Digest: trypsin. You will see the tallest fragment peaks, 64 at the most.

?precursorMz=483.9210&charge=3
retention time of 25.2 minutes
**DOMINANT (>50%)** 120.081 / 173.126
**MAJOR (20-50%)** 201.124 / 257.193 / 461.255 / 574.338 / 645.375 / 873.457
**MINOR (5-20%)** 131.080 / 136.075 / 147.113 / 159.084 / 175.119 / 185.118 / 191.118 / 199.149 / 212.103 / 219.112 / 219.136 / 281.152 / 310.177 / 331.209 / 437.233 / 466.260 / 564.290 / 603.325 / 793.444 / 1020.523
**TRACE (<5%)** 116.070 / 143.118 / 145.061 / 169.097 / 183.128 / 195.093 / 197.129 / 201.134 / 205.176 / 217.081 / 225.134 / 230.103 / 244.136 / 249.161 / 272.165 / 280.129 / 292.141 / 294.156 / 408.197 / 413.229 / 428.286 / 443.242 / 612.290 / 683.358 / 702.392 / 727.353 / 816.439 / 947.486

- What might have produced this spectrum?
  SIASAFGNVHGVYK, probability 0.99

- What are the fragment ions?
  120.08 -> imm. F, 136.08 -> imm. Y, 147.11 -> y1, 173.13 -> a2, 191.12 -> AF-CO internal, 201.12 -> b2, 219.11 -> AF internal, 272.17 -> b3, 294.16 -> VHG internal, 310.18 -> y2, 408.20 -> GNVH internal, 437.23 -> y8++, 466.26 -> y4, 603.33 -> y5, 702.39 -> y6, 816.44 -> y7, 873.46 -> y8, 1020.52 -> y9

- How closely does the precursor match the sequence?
  The calculated m/z is 483.9210, so the error is 0.0 ppm.

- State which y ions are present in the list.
  y1, y2, y4, y5, y6, y7, y8 and y9.

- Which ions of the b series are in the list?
  b2 and b3.

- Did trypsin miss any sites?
  No.